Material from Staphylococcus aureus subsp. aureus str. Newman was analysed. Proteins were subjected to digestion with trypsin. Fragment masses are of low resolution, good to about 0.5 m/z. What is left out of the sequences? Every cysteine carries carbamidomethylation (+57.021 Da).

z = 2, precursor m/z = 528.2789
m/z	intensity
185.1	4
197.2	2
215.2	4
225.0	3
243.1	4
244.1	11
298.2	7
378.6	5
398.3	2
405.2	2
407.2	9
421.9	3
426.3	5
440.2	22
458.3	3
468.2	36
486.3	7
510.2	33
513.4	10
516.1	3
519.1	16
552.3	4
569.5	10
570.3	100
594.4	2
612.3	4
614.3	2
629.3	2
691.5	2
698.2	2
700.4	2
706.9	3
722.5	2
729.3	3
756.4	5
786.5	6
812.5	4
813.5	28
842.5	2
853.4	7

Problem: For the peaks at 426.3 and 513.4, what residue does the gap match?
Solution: The residue mass of serine (S) is 87.0, which matches the gap of 87.1.

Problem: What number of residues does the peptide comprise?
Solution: The peptide has 9 residues.

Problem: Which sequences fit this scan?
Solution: EIGWGSQIR[Label:13C(6)15N(4)] (0.99)

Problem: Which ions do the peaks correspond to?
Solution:
185.1,y1
215.2,a2
243.1,b2
298.2,y2
378.6,y6++
407.2,y7++
426.3,y3
458.3,a4
468.2,b4-H2O
486.3,b4
513.4,y4
519.1,precursor-H2O++
552.3,y5-H2O
570.3,y5
612.3,b6-H2O
756.4,y6
813.5,y7
853.4,b8-H2O

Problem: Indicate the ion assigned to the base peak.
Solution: m/z 570.3 is identified as y5, representing the last 5 residues (GSQIR), charge 1+.

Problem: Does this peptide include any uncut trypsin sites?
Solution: None present.

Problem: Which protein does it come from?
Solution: Peptide chain release factor 2 (prfB, Q99VM1), residues 316 to 324.